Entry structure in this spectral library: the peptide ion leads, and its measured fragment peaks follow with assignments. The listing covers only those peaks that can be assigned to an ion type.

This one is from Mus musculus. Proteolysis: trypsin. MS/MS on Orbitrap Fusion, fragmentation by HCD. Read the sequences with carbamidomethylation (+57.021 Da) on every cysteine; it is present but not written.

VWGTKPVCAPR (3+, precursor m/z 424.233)
> moz 175.12 | intensity 13.0 | label y1
> moz 258.16 | intensity 17.9 | label a2
> moz 350.19 | intensity 17.0 | label y6++
> moz 414.23 | intensity 13.3 | label y7++
> moz 493.27 | intensity 17.1 | label y9++
> moz 503.24 | intensity 15.6 | label y4
> moz 586.30 | intensity 10.9 | label y10++
> moz 602.31 | intensity 12.3 | label y5
> moz 699.36 | intensity 100.0 | label y6
Estimated probability: 99%